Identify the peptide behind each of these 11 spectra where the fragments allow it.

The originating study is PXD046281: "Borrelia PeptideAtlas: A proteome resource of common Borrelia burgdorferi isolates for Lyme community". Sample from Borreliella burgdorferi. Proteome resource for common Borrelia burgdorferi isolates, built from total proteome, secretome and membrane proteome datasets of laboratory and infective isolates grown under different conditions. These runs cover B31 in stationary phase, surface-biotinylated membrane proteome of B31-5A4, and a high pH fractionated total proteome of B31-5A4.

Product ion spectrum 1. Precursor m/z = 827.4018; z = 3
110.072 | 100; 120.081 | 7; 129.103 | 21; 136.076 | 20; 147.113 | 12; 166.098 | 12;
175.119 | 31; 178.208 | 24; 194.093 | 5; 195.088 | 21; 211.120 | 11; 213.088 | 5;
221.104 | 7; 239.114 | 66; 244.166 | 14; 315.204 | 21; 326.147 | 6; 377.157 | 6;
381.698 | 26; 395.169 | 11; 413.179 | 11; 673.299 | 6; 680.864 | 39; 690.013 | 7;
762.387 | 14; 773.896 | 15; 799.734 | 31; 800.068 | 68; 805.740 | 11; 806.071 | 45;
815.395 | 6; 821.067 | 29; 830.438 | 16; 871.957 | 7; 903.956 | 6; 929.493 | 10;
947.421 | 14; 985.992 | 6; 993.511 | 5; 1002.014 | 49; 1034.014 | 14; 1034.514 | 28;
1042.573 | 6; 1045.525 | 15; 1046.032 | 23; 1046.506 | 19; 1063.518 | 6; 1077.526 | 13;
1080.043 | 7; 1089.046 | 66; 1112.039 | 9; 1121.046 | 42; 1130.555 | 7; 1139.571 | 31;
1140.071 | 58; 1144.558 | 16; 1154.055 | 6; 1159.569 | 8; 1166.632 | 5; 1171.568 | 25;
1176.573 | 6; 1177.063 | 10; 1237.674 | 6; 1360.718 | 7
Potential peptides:
1) HTSSPYM[Oxidation]LADALIVSDTTNRDR as its M+1 isotope	secure, 99%
Identified fragments: 110.072 = H immonium | 239.114 = b(2) | 1089.046 = y(20)-CH4SO++ | 1140.071 = y(21)-CH4SO++ isotope | 1002.014 = y(18)-CH4SO++ | 806.071 = parent-CH4SO+++ isotope | 1121.046 = y(20)++ | 680.864 = y(12)++ | 175.119 = y(1) | 1139.571 = y(21)-CH4SO++ | 821.067 = parent-H2O+++ | 1034.514 = y(18)++ isotope | 381.698 = y(6)++ | 1171.568 = y(21)++ | 1046.032 = y(19)-CH4SO++ isotope | 136.076 = Y immonium | 830.438 = y(15)++ | 1045.525 = y(19)-CH4SO++ | 773.896 = y(14)++ | 762.387 = y(6) | 1034.014 = y(18)++ | 947.421 = y(8)-NH3 | 1077.526 = y(19)++ | 805.740 = parent-CH4SO+++ | 211.120 = a(2) | 413.179 = b(4) | 395.169 = b(4)-H2O | 1112.039 = y(20)-H2O++ | 1159.569 = y(10)-NH3 | 871.957 = y(16)-CH4SO++ | 1360.718 = y(12) | 221.104 = b(2)-H2O | 903.956 = y(16)++ | 326.147 = b(3) | 1063.518 = y(9) | 673.299 = b(6)

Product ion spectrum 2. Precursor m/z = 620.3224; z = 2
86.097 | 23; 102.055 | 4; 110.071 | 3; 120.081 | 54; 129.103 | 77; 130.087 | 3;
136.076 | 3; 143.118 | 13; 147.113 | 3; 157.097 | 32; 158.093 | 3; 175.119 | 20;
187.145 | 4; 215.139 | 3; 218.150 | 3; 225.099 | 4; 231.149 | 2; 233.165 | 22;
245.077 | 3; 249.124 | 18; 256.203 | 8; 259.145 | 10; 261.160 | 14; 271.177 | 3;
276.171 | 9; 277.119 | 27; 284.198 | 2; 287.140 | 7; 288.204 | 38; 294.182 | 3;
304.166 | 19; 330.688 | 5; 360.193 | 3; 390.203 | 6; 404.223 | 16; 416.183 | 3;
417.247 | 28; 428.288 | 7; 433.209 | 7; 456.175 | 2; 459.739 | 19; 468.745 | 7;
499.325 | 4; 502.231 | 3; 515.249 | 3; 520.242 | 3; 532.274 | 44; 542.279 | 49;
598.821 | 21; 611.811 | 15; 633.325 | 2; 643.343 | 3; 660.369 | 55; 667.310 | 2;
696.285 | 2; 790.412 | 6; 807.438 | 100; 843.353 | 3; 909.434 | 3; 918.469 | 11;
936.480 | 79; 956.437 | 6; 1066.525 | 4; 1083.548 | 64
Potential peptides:
1) [Acetyl]-IFEFKDELR as its M+1 isotope	probable, 90%
Identified fragments: 807.438 = y(6) | 936.480 = y(7) | 1083.548 = y(8) | 660.369 = y(5) | 120.081 = F immonium | 542.279 = y(8)++ | 532.274 = y(4) | 288.204 = y(2) | 417.247 = y(3) | 277.119 = internal FE | 86.097 = L/I immonium | 175.119 = y(1) | 459.739 = y(7)-H2O++ | 249.124 = internal FE-CO | 404.223 = y(6)++ | 918.469 = y(7)-H2O | 276.171 = internal FK | 468.745 = y(7)++ | 790.412 = y(6)-NH3 | 330.688 = y(5)++ | 102.055 = E immonium | 1066.525 = y(8)-NH3 | 643.343 = y(5)-NH3 | 158.093 = y(1)-NH3 | 245.077 = internal DE | 520.242 = internal EFKD | 271.177 = y(2)-NH3 | 515.249 = y(4)-NH3

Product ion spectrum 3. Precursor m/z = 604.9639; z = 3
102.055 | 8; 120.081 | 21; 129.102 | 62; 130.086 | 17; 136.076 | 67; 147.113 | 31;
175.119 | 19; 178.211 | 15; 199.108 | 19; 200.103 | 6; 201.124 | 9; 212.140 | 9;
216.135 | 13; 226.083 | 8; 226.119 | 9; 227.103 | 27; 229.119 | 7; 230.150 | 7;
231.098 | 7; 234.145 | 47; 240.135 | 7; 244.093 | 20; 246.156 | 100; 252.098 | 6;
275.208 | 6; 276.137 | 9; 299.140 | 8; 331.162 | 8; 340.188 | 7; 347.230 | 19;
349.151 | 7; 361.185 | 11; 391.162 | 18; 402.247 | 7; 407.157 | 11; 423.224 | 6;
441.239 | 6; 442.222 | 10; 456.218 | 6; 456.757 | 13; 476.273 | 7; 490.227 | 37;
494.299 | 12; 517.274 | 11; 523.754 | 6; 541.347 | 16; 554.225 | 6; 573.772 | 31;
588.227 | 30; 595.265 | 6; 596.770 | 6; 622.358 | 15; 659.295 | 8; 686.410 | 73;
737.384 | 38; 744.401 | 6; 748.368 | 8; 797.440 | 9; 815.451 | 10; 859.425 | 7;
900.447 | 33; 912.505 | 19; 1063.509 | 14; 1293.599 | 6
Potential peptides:
1) M[Oxidation]KNKTEYYDQFISK as its M+2 isotope	secure, 99%
Identified fragments: 136.076 = Y immonium | 129.102 = y(1)-H2O | 234.145 = y(2) | 737.384 = y(6) | 900.447 = y(7) | 147.113 = y(1) | 120.081 = F immonium | 347.230 = y(3) | 391.162 = internal DQF | 130.086 = y(1)-NH3 | 622.358 = y(5) | 1063.509 = y(8) | 216.135 = y(2)-H2O | 494.299 = y(4) | 407.157 = internal YDQ | 276.137 = b(2) | 212.140 = b(2)-CH4SO | 102.055 = E immonium | 748.368 = b(6) | 659.295 = b(10)++ | 456.218 = b(7)++ | 554.225 = internal YDQF | 595.265 = b(9)++ | 1293.599 = y(10)

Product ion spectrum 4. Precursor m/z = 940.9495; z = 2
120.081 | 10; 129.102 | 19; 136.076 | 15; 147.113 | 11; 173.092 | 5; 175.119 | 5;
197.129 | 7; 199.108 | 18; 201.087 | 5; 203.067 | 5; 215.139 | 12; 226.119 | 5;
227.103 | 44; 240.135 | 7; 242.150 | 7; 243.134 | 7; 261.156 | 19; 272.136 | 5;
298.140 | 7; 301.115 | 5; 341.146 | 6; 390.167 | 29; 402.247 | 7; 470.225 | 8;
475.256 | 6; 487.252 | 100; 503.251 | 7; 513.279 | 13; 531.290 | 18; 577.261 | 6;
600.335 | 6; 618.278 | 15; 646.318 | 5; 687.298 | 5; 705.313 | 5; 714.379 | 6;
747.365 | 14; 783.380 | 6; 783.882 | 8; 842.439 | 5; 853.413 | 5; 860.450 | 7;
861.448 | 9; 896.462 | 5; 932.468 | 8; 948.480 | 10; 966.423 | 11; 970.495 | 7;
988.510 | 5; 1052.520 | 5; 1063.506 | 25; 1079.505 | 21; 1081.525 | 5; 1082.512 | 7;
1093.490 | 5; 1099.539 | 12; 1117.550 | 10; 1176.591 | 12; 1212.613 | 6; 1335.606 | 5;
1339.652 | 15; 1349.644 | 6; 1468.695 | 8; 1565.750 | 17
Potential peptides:
1) N[Deamidated]SIPEYIDSFNIPENK	secure, 99%
Identified fragments: 487.252 = y(4) | 227.103 = internal PE | 390.167 = internal PEY | 1063.506 = y(9) | 129.102 = y(1)-H2O | 261.156 = y(2) | 199.108 = internal PE-CO | 1565.750 = y(13) | 618.278 = internal PEYID | 1339.652 = y(11) | 136.076 = Y immonium | 1176.591 = y(10) | 147.113 = y(1) | 120.081 = F immonium | 948.480 = y(8) | 861.448 = y(7) | 470.225 = y(4)-NH3 | 783.882 = y(13)++ isotope | 1468.695 = y(12) | 503.251 = internal IPEY | 298.140 = b(3)-H2O | 600.335 = y(5) | 341.146 = internal PEN | 714.379 = y(6) | 783.380 = y(13)++ | 705.313 = b(6) | 687.298 = b(6)-H2O | 203.067 = b(2)

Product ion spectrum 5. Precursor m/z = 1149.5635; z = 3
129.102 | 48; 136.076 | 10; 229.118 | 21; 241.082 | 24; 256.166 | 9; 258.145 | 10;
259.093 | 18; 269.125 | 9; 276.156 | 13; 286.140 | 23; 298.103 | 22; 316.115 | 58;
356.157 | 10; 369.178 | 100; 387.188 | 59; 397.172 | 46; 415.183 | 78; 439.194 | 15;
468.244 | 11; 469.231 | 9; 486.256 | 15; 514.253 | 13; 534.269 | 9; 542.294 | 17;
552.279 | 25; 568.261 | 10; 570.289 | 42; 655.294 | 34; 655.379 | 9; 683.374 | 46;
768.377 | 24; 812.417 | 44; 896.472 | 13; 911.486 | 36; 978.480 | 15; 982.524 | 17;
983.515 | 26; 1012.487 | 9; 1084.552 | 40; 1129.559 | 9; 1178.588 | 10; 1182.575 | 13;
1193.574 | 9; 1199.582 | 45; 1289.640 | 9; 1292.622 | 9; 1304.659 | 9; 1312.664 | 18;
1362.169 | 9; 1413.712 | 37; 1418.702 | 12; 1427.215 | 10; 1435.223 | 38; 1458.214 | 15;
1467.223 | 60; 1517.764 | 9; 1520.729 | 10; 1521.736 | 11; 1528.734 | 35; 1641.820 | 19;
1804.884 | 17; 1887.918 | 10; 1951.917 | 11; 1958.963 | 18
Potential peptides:
1) EEGVVPGGGSTLIEVAM[Oxidation]YLDTIDTSKLSYEEK	secure, 99%
Identified fragments: 415.183 = b(4) | 1467.223 = y(27)++ | 387.188 = y(3)-H2O | 316.115 = b(3) | 129.102 = y(1)-H2O | 397.172 = b(4)-H2O | 1199.582 = y(10) | 812.417 = y(14)-H2O++ | 1084.552 = y(9) | 1435.223 = y(27)-CH4SO++ | 1413.712 = y(12) | 1528.734 = y(13) | 655.294 = y(5) | 768.377 = y(6) | 241.082 = b(2)-H2O | 286.140 = internal EGV | 298.103 = b(3)-H2O | 229.118 = internal EV | 1641.820 = y(14) | 1958.963 = y(17)-CH4SO | 1312.664 = y(11) | 259.093 = b(2) | 1804.884 = y(15) | 1458.214 = y(27)-H2O++ | 486.256 = a(5) | 276.156 = y(2) | 1182.575 = y(20)++ | 514.253 = b(5) | 896.472 = y(7) | 1418.702 = y(26)++ | 1521.736 = b(29)++ | 1951.917 = y(16) | 258.145 = y(2)-H2O | 356.157 = internal PGGGS | 568.261 = y(4) | 1887.918 = y(16)-CH4SO | 136.076 = Y immonium | 1289.640 = y(22)++ | 269.125 = internal PGGG | 256.166 = internal GVV | 534.269 = y(9)-NH3++

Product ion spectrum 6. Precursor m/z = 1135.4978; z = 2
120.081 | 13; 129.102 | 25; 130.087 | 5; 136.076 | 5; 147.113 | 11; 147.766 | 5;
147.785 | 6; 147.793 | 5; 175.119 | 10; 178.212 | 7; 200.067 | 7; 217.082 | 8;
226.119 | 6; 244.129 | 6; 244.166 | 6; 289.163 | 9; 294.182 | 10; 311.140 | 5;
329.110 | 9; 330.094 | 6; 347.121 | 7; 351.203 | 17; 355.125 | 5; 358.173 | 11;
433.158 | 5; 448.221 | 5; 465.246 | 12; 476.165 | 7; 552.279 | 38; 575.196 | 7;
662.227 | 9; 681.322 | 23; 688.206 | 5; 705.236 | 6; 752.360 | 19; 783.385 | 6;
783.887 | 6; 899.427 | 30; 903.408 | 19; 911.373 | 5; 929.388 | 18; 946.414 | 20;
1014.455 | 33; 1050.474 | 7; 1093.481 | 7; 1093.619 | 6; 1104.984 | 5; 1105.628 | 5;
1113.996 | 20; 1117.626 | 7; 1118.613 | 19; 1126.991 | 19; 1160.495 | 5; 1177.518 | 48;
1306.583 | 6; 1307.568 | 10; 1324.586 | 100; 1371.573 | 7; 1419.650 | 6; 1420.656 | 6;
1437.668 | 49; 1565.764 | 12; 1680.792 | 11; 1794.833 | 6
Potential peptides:
1) [Acetyl]-SSEEN[Deamidated]DKIFYDFAESNGFK	secure, 99%
Identified fragments: 1324.586 = y(11) | 1437.668 = y(12) | 1177.518 = y(10) | 552.279 = y(5) | 1014.455 = y(9) | 899.427 = y(8) | 129.102 = y(1)-H2O | 681.322 = y(6) | 752.360 = y(7) | 1126.991 = parent-NH3++ | 351.203 = y(3) | 120.081 = F immonium | 1565.764 = y(13) | 465.246 = y(4) | 147.113 = y(1) | 1680.792 = y(14) | 1307.568 = y(11)-NH3 | 294.182 = y(2) | 217.082 = b(2) | 1371.573 = b(11) | 1093.481 = b(9) | 1420.656 = y(12)-NH3 | 783.887 = y(13)++ isotope | 244.129 = internal DK | 1419.650 = y(12)-H2O | 1306.583 = y(11)-H2O | 783.385 = y(13)++ | 448.221 = y(4)-NH3 | 130.087 = y(1)-NH3 | 136.076 = Y immonium | 1160.495 = y(10)-NH3 | 311.140 = internal FY

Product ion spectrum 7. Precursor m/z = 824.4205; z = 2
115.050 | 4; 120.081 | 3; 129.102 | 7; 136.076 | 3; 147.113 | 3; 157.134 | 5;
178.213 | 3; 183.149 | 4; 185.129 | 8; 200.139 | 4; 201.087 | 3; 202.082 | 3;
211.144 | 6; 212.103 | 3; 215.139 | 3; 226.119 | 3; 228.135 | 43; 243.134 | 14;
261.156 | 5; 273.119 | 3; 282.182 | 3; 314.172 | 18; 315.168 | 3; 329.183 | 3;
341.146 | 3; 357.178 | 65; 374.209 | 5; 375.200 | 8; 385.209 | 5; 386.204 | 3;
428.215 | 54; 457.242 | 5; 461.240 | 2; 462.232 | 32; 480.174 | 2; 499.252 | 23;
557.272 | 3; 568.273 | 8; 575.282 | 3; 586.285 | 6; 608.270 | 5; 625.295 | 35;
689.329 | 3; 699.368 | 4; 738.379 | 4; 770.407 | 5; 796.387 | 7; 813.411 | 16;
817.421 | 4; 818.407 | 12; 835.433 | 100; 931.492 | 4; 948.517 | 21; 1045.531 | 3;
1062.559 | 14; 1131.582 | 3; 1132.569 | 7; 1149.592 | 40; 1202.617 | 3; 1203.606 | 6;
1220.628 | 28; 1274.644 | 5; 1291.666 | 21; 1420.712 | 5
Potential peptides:
1) [Acetyl]-ALEAASNLPIYSNNK as its M+1 isotope	probable, 90%
Identified fragments: 835.433 = y(7) | 228.135 = internal NL | 1149.592 = y(10) | 625.295 = y(5) | 462.232 = y(4) | 1220.628 = y(11) | 948.517 = y(8) | 1291.666 = y(12) | 314.172 = internal LEA | 243.134 = internal LE | 1062.559 = y(9) | 818.407 = y(7)-NH3 | 375.200 = y(3) | 1132.569 = y(10)-NH3 | 129.102 = y(1)-H2O | 1203.606 = y(11)-NH3 | 211.144 = internal LP | 261.156 = y(2) | 1274.644 = y(12)-NH3 | 1420.712 = y(13) | 608.270 = y(5)-NH3 | 374.209 = internal PIY | 385.209 = internal LEAA | 738.379 = y(6) | 183.149 = internal LP-CO | 200.139 = internal NL-CO | 817.421 = y(7)-H2O | 931.492 = y(8)-NH3 | 386.204 = internal ASNL | 1045.531 = y(9)-NH3 | 201.087 = internal EA | 689.329 = internal PIYSNN | 1202.617 = y(11)-H2O | 575.282 = internal PIYSN | 136.076 = Y immonium | 202.082 = internal SN | 215.139 = internal LE-CO | 147.113 = y(1) | 273.119 = internal ASN | 315.168 = internal SNL | 1131.582 = y(10)-H2O | 461.240 = internal PIYS

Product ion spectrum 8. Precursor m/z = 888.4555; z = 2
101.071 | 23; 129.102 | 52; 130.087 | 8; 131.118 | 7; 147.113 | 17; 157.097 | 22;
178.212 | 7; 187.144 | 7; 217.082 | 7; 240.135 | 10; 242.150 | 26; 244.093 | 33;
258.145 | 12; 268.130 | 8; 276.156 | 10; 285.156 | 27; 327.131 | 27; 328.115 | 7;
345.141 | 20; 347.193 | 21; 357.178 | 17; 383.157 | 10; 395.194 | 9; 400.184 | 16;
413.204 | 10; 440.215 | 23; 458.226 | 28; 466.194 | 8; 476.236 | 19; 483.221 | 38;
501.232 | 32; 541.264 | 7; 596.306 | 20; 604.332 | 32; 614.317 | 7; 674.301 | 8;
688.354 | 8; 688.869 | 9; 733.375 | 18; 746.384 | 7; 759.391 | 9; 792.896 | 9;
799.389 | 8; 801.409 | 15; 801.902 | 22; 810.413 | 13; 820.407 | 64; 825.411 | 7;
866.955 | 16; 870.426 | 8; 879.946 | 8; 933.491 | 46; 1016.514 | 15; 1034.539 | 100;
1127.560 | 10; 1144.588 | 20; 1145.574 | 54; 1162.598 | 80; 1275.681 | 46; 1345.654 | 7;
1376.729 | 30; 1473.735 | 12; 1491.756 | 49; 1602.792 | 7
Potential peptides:
1) [Acetyl]-IQ[Deamidated]DTLQTLSEKEAEK	probable, 90%
Identified fragments: 1034.539 = y(9) | 1162.598 = y(10) | 820.407 = y(7) | 1145.574 = y(10)-NH3 | 129.102 = y(1)-H2O | 1491.756 = y(13) | 933.491 = y(8) | 1275.681 = y(11) | 604.332 = y(5) | 1376.729 = y(12) | 458.226 = y(4)-H2O | 242.150 = internal LQ | 101.071 = Q immonium | 801.902 = y(14)-H2O++ | 347.193 = y(3) | 1144.588 = y(10)-H2O | 476.236 = y(4) | 733.375 = y(6) | 147.113 = y(1) | 1473.735 = y(13)-H2O | 258.145 = y(2)-H2O | 276.156 = y(2) | 688.869 = y(12)++ | 130.087 = y(1)-NH3 | 879.946 = parent-NH3++ | 1602.792 = y(14)-H2O | 746.384 = y(13)++ | 217.082 = internal DT

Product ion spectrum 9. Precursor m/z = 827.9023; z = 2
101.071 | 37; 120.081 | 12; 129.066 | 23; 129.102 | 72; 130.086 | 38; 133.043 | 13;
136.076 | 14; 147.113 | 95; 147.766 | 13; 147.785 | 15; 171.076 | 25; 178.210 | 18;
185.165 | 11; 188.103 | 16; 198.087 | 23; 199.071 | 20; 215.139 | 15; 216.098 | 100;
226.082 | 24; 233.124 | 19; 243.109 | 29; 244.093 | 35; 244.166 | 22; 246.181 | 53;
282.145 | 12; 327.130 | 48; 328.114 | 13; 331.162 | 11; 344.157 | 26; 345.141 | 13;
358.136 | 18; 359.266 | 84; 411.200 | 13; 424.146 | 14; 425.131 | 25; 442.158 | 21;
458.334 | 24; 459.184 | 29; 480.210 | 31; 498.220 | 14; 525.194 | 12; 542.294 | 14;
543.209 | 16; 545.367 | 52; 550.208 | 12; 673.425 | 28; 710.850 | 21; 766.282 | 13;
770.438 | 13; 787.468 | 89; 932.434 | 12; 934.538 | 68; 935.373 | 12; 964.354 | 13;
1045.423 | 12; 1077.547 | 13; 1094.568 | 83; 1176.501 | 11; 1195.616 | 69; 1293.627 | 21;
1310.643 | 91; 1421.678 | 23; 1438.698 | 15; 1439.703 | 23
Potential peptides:
1) TNQDTC[Carbamidomethyl]FNQSVLVK as its M+1 isotope	secure, 99%
Identified fragments: 216.098 = b(2) | 147.113 = y(1) | 1310.643 = y(11) | 787.468 = y(7) | 359.266 = y(3) | 1094.568 = y(9) | 129.102 = y(1)-H2O | 1195.616 = y(10) | 934.538 = y(8) | 246.181 = y(2) | 545.367 = y(5) | 327.130 = b(3)-NH3 | 130.086 = y(1)-NH3 | 101.071 = Q immonium | 244.093 = internal QD | 243.109 = internal NQ | 459.184 = b(4) | 673.425 = y(6) | 344.157 = b(3) | 458.334 = y(4) | 1439.703 = y(12) isotope | 1421.678 = y(12)-NH3 | 198.087 = b(2)-H2O | 442.158 = b(4)-NH3 | 1293.627 = y(11)-NH3 | 710.850 = y(12)-H2O++ | 199.071 = b(2)-NH3 | 358.136 = internal NQD | 543.209 = b(5)-NH3 | 188.103 = a(2) | 1438.698 = y(12) | 133.043 = C(cam) immonium | 770.438 = y(7)-NH3 | 345.141 = internal QDT | 1077.547 = y(9)-NH3 | 964.354 = b(8)-NH3 | 120.081 = F immonium | 550.208 = internal C[Carbamidomethyl]FNQ

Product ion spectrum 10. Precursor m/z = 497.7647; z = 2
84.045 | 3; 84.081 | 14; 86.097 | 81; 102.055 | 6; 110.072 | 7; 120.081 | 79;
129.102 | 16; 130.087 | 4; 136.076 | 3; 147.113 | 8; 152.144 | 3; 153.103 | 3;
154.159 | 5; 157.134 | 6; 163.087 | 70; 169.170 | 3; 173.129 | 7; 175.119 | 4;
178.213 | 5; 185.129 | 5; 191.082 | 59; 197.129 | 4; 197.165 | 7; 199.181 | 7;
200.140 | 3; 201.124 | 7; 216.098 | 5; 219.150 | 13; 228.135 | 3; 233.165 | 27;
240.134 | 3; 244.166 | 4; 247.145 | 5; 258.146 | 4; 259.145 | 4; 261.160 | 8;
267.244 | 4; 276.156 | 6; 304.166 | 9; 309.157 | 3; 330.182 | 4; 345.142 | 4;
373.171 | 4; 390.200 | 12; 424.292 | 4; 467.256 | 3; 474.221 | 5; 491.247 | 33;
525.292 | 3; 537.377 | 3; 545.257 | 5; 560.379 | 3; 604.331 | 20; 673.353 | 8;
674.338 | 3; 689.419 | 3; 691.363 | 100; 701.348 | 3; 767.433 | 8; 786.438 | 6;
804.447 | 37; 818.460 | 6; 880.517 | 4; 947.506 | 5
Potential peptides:
1) [Acetyl]-FLSLTNEK as its M+1 isotope	probable, 90%
Identified fragments: 691.363 = y(6) | 86.097 = L/I immonium | 120.081 = F immonium | 804.447 = y(7) | 491.247 = y(4) | 604.331 = b(5) | 129.102 = y(1)-H2O | 84.081 = K-NH3 immonium | 390.200 = b(3) | 673.353 = y(6)-H2O | 147.113 = y(1) | 173.129 = internal LS-CO | 201.124 = internal LS | 786.438 = y(7)-H2O | 102.055 = E immonium | 276.156 = y(2) | 474.221 = y(4)-NH3 | 216.098 = internal TN | 345.142 = internal TNE | 373.171 = y(3)-NH3 | 258.146 = y(2)-H2O | 130.087 = y(1)-NH3 | 84.045 = E-H2O immonium | 701.348 = b(6)-NH3 | 674.338 = y(6)-NH3

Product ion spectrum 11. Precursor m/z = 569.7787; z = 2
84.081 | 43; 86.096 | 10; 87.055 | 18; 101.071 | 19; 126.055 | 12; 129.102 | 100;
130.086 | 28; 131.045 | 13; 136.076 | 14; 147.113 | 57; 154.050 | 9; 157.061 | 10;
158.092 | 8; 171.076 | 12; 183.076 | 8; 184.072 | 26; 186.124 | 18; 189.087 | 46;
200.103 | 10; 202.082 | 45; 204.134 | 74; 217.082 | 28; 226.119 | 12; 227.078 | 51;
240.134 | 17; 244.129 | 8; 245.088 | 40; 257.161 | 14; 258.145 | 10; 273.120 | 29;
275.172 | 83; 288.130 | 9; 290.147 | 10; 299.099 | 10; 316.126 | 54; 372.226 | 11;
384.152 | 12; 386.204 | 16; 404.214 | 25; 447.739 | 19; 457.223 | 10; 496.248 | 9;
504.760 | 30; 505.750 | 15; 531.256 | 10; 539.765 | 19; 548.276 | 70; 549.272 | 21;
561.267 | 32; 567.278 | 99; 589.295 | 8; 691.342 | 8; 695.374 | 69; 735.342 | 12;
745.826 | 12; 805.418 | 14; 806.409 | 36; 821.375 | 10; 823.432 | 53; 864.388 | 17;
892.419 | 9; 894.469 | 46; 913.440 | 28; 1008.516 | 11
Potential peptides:
1) [Acetyl]-SN[Deamidated]AQKYEAGK	favoured, 80%
2) [Acetyl]-SNAQKYEAGK as its M+1 isotope	outside chance, 5%
The extra dalton could be deamidation or an isotope peak.
Identified fragments for the leading candidate: 129.102 = y(1)-H2O | 567.278 = y(5) | 275.172 = y(3) | 204.134 = y(2) | 695.374 = y(6) | 147.113 = y(1) | 823.432 = y(7) | 894.469 = y(8) | 84.081 = K-NH3 immonium | 806.409 = y(7)-NH3 | 217.082 = a(2) | 130.086 = y(1)-NH3 | 404.214 = y(4) | 549.272 = y(5)-H2O | 447.739 = y(8)++ | 101.071 = Q immonium | 186.124 = y(2)-H2O | 386.204 = y(4)-H2O | 805.418 = y(7)-H2O | 257.161 = y(3)-H2O | 136.076 = Y immonium | 200.103 = internal AQ | 258.145 = y(3)-NH3 | 496.248 = y(9)-H2O++